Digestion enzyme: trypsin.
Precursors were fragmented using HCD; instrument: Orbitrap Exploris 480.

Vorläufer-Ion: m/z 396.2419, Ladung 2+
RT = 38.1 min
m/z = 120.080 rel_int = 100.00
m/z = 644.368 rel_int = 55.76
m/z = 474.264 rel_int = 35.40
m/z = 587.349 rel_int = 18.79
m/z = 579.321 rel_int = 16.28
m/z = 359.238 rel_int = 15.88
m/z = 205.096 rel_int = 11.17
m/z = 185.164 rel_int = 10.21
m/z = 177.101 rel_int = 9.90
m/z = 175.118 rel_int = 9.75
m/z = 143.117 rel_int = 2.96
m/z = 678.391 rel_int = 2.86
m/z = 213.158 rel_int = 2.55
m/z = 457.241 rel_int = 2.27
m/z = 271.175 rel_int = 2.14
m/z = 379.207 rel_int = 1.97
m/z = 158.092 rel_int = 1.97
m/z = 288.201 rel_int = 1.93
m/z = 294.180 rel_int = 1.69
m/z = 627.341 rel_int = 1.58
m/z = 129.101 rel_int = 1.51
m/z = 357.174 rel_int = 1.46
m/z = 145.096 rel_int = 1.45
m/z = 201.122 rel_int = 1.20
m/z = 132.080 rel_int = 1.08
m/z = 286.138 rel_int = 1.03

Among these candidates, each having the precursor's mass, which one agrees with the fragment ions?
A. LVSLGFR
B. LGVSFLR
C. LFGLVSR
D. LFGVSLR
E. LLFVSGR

A fits best.

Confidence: strong, 90%
Assignments: 175.118 (y1), 379.207 (y3), 579.321 (y5), 678.391 (y6), 213.158 (b2), 158.092 (y1-NH3), 185.164 (a2), 177.101 (internal GF-CO), 201.122 (internal SL), 205.096 (internal GF), 120.080 (imm F)